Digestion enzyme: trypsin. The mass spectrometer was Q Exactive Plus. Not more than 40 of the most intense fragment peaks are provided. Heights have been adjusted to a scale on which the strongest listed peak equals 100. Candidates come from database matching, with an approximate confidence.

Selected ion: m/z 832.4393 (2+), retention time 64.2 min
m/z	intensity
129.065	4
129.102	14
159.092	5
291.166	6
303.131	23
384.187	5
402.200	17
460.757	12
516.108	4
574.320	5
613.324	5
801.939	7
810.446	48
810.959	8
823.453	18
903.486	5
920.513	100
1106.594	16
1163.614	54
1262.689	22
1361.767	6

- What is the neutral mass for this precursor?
  The neutral mass is 1662.864 Da, from (m/z − 1.00728) × 2.

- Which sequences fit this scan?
    SSQVVGWPPIGLHRM (confidence 99%)

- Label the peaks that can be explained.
  613.324 (y5), 823.453 (y7), 920.513 (y8), 460.757 (y8(2+)), 1106.594 (y9), 1163.614 (y10), 1262.689 (y11), 1361.767 (y12), 303.131 (b3), 402.200 (b4), 903.486 (y8-NH3), 384.187 (b4-H2O), 159.092 (imm W)

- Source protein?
  Auxin-responsive protein IAA12 (IAA12, Q38830), residues 67 to 81 (shared; other genes: 3).

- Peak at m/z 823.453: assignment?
  The peak at m/z 823.453 belongs to y7, i.e. the last 7 residues (PIGLHRM), charge 1+.